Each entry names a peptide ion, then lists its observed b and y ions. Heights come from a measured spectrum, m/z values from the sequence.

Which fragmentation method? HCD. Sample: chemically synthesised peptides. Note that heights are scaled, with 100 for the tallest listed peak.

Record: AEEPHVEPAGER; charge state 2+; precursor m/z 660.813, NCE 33
175.119 16 y1
201.087 20 b2
330.130 3 b3
447.725 30 y8++
496.251 100 y9++
529.273 30 y5
560.773 10 y10++
564.241 11 b5
625.294 8 y11++
658.315 28 y6
663.310 8 b6
757.384 35 y7
792.352 9 b7
894.443 11 y8
991.496 18 y9

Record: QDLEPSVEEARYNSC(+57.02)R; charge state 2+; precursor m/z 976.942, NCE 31
175.119 7 y1
244.093 6 b2
357.177 5 b3
486.219 5 b4
528.238 2 y8++
642.294 1 y10++
699.288 5 y5
734.336 68 y12++
798.857 5 y13++
855.389 100 y6
855.399 100 y14++
912.913 2 y15++
926.426 5 y7

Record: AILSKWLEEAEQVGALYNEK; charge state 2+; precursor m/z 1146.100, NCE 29
147.113 5 y1
185.128 27 b2
276.155 12 y2
298.213 31 b3
385.245 34 b4
390.198 40 y3
513.340 24 b5
553.262 52 y4
666.346 41 y5
699.419 59 b6
699.867 4 b12++
737.383 17 y6
749.401 4 b13++
777.912 5 b14++
794.404 100 y7
812.503 46 b7
893.473 40 y8
941.545 26 b8
953.981 19 y16++
997.497 20 y17++
1021.531 28 y9
1054.039 20 y18++
1070.588 20 b9
1141.625 14 b10
1150.574 35 y10
1221.611 36 y11
1270.668 13 b11
1350.654 42 y12
1398.726 12 b12
1479.696 59 y13
1497.795 21 b13
1592.780 39 y14
1625.853 8 b15
1738.937 8 b16
1778.859 49 y15
1993.987 3 y17

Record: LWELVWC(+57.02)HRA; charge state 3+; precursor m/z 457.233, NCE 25
192.111 1 y3++
246.156 7 y2
272.126 2 y4++
300.171 33 b2
365.166 23 y5++
383.215 19 y3
414.700 26 y6++
429.213 20 b3
471.242 31 y7++
535.764 100 y8++
542.297 4 b4
543.246 41 y4
628.803 86 y9++
641.366 1 b5
729.325 68 y5
828.393 25 y6
941.477 14 y7
1070.520 3 y8

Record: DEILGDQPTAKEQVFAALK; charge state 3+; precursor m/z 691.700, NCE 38
147.113 26 y1
245.077 100 b2
260.197 18 y2
331.234 12 y3
358.161 19 b3
402.271 7 y4
471.245 1 b4
517.306 2 y9++
549.340 6 y5
552.824 1 y10++
603.348 3 y11++
648.408 2 y6
651.874 12 y12++
773.417 2 y14++
776.466 4 y7
801.928 7 y15++
858.470 5 y16++
905.509 8 y8
1033.604 4 y9
1104.641 4 y10
1205.689 3 y11
1302.742 10 y12

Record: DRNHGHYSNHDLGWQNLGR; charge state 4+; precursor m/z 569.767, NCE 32
175.119 11 y1
232.140 9 y2
262.122 5 b4++
290.633 5 b5++
345.224 9 y3
359.162 15 b6++
386.178 3 b3
406.843 8 b10+++
437.218 2 y11+++
440.694 4 b7++
445.185 100 b11+++
459.267 38 y4
482.880 8 b12+++
501.887 21 b13+++
523.237 13 b4
541.232 18 b9++
566.269 3 y14+++
580.259 12 b5
587.326 33 y5
598.302 6 y10++
606.600 4 b15+++
609.761 7 b10++
667.274 33 b11++
698.839 2 y12++
717.318 5 b6
723.817 7 b12++
752.327 32 b13++
773.405 28 y6
780.371 6 y13++
830.427 54 y7
845.367 6 b14++
877.411 3 y15++
880.381 4 b7
909.396 3 b15++
943.511 13 y8
1058.538 5 y9
1081.456 5 b9

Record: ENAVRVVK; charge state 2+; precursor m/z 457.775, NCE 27
147.113 100 y1
244.093 32 b2
246.181 25 y2
335.188 16 b6++
336.232 19 y6++
393.253 39 y7++
501.351 35 y4
600.419 26 y5
669.368 25 b6
671.456 91 y6
768.436 54 b7
785.499 19 y7

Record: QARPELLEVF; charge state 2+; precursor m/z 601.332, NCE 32
166.086 48 y1
265.155 14 y2
348.195 5 b6++
356.204 4 b3
404.737 7 b7++
469.259 4 b8++
582.299 5 b5
695.383 27 b6
808.468 28 b7
937.510 100 b8
1036.579 8 b9

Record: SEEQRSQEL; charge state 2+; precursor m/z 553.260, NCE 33
132.102 23 y1
217.082 75 b2
261.145 3 y2
346.124 7 b3
423.191 4 b7++
487.712 3 b8++
630.284 18 b5
632.336 19 y5
717.316 13 b6
760.395 41 y6
845.375 41 b7
889.437 100 y7
974.417 25 b8
1018.480 4 y8

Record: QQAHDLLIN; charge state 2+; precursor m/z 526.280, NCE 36
133.061 100 y1
246.145 28 y2
257.124 3 b2
290.627 21 b5++
328.162 3 b3
347.169 14 b6++
403.711 2 b7++
465.220 4 b4
580.247 27 b5
693.331 67 b6
806.416 49 b7
919.500 3 b8

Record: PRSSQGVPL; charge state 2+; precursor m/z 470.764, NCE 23
132.102 1 y1
229.155 100 y2
254.161 1 b2
278.646 1 b5++
307.156 1 b6++
328.223 1 y3
356.690 2 b7++
405.217 3 b8++
428.225 1 b4
556.284 1 b5
613.305 8 b6
712.374 86 b7

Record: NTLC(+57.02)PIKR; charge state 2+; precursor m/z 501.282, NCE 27
175.119 13 y1
216.098 45 b2
257.179 1 y4++
303.214 3 y2
329.182 15 b3
337.194 12 y5++
393.736 35 y6++
416.298 2 y3
444.260 34 y7++
489.213 7 b4
513.351 84 y4
673.381 100 y5
699.349 1 b6
786.465 70 y6
827.444 1 b7
887.513 4 y7

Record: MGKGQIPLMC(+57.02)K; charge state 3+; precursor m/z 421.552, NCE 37
147.113 18 y1
189.069 2 b2
307.143 100 y2
317.164 9 b3
324.664 13 y5++
374.186 10 b4
438.184 58 y3
502.244 32 b5
551.268 30 y4
615.328 8 b6
648.321 45 y5
761.405 1 y6
946.485 2 y8